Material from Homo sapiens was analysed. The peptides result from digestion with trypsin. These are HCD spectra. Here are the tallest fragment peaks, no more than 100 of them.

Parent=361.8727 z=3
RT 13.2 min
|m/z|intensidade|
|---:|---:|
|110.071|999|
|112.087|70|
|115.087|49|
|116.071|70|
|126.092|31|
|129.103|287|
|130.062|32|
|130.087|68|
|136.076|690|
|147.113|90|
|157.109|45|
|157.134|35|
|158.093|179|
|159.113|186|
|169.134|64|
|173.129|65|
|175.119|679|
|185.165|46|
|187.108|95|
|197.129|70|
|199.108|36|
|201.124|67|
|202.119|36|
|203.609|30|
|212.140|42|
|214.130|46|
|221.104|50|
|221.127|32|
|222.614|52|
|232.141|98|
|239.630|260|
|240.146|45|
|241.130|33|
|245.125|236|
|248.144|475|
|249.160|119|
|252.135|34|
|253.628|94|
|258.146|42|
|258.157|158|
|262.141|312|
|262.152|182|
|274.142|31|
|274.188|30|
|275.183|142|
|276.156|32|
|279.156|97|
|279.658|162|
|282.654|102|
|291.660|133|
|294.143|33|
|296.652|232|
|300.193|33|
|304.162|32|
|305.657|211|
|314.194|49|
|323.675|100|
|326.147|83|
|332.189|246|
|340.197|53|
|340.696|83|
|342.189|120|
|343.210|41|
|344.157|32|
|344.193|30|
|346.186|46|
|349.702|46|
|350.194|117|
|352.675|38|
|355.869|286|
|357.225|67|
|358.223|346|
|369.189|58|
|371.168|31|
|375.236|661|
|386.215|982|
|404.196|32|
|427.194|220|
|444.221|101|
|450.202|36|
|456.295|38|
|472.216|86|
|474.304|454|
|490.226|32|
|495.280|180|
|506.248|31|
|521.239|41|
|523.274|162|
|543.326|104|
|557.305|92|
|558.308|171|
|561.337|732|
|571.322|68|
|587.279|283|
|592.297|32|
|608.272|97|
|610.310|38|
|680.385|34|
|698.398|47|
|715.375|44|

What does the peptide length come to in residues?
9 residues in total.

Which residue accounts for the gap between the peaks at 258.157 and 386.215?
Spacing 128.058 -> glutamine (Q), residue mass 128.059.

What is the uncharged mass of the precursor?
1082.596 Da, found by subtracting 1.00728 from the m/z and multiplying the difference by 3.

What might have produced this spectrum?
RTQHSVLSR - 99%

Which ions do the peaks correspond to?
| m/z | ion |
|---|---|
| 175.119 | y1 +R |
| 262.152 | y2 +S |
| 375.236 | y3 +L |
| 474.304 | y4 +V |
| 561.337 | y5 +S |
| 698.398 | y6 +H |
| 349.702 | y6++ |
| 276.156 | y7+++ +Q |
| 258.157 | b2 +RT |
| 386.215 | b3 +Q |
| 523.274 | b4 +H |
| 262.141 | b4++ |
| 610.310 | b5 +S |
| 305.657 | b5++ |
| 157.109 | y1-H2O |
| 158.093 | y1-NH3 |
| 245.125 | y2-NH3 |
| 357.225 | y3-H2O |
| 456.295 | y4-H2O |
| 543.326 | y5-H2O |
| 680.385 | y6-H2O |
| 340.696 | y6-H2O++ |
| 240.146 | b2-H2O |
| 241.130 | b2-NH3 |
| 369.189 | b3-NH3 |
| 506.248 | b4-NH3 |
| 253.628 | b4-NH3++ |
| 592.297 | b5-H2O |
| 296.652 | b5-H2O++ |
| 346.186 | b6-H2O++ |
| 358.223 | a3 |
| 495.280 | a4 |
| 355.869 | p-H2O+++ |
| 159.113 | internal SV-CO |
| 173.129 | internal LS-CO |
| 187.108 | internal SV |
| 201.124 | internal LS |
| 300.193 | internal SVL |
| 110.071 | imm H |
| 112.087 | imm R-NH3 |